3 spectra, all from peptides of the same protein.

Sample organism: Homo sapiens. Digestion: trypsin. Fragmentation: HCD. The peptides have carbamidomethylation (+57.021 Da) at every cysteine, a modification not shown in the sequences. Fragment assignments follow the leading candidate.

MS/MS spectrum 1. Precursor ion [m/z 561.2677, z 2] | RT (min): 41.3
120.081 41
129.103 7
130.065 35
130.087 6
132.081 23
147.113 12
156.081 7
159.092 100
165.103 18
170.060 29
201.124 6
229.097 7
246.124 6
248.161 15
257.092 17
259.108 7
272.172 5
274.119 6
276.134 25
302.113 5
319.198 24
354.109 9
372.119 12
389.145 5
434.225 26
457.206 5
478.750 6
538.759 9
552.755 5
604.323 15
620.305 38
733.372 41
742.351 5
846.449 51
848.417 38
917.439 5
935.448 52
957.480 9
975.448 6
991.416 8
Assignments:
m/z 147.113: y1 +K
m/z 248.161: y2 +T
m/z 319.198: y3 +A
m/z 434.225: y4 +N[Deamidated]
m/z 620.305: y5 +W
m/z 848.417: y7 +DI
m/z 935.448: y8 +S
m/z 274.119: b2 +WS
m/z 389.145: b3 +D
m/z 129.103: y1-18
m/z 130.087: y1-17
m/z 917.439: y8-18
m/z 246.124: a2
m/z 552.755: parent-17^2
m/z 302.113: internal WN[Deamidated]
m/z 159.092: W immonium
First choice: WSDIWN[Deamidated]ATK
Confidence: 99%

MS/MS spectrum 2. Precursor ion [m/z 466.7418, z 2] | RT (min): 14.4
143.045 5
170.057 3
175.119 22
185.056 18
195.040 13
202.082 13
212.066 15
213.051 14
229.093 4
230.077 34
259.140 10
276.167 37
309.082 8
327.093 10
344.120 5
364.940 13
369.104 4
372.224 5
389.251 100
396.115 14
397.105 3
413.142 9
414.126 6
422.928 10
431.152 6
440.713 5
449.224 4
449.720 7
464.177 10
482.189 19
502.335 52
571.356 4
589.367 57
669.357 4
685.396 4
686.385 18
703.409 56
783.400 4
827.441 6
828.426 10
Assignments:
m/z 175.119: y1 +R
m/z 276.167: y2 +T
m/z 389.251: y3 +I
m/z 502.335: y4 +I
m/z 589.367: y5 +S
m/z 703.409: y6 +N
m/z 230.077: b2 +DN
m/z 344.120: b3 +N
m/z 431.152: b4 +S
m/z 259.140: y2-17
m/z 372.224: y3-17
m/z 571.356: y5-18
m/z 685.396: y6-18
m/z 686.385: y6-17
m/z 212.066: b2-18
m/z 213.051: b2-17
m/z 327.093: b3-17
m/z 413.142: b4-18
m/z 414.126: b4-17
m/z 202.082: a2
m/z 229.093: internal NN
First choice: DNNSIITR
Confidence: 99%

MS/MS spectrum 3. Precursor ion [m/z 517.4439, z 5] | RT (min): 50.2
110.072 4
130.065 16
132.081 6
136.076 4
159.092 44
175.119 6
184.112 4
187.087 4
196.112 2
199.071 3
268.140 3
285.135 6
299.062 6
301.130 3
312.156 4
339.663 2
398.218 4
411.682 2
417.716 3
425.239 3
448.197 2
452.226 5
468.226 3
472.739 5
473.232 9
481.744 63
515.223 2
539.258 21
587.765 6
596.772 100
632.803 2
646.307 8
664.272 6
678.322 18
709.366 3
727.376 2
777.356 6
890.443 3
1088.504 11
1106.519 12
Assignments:
m/z 175.119: y1 +R
m/z 452.226: y3 +NY
m/z 678.322: y5 +PE
m/z 339.663: y5^2
m/z 417.716: y6^2 +R
m/z 481.744: y7^2 +Q
m/z 539.258: y8^2 +D
m/z 596.772: y9^2 +D
m/z 646.307: y10^2 +V
m/z 727.376: b6
m/z 890.443: b7 +Y
m/z 1106.519: b9 +TD
m/z 472.739: y7-18^2
m/z 473.232: y7-17^2
m/z 587.765: y9-18^2
m/z 199.071: b2-18
m/z 312.156: b3-18
m/z 425.239: b4-18
m/z 709.366: b6-18
m/z 1088.504: b9-18
m/z 285.135: internal FH
m/z 301.130: internal HY
m/z 398.218: internal LFH
m/z 448.197: internal FHY
m/z 515.223: internal DDQR
m/z 110.072: H immonium
m/z 136.076: Y immonium
m/z 159.092: W immonium
First choice: ESILFHYTDWVDDQRPENYR
Confidence: 99%

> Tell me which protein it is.
Cholinesterase (BCHE, P06276).

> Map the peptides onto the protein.
WSDIWNATK (80-88), DNNSIITR (368-375), ESILFHYTDWVDDQRPENYR (395-414).

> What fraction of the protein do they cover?
Coverage by residue: 37 of 602 (6%).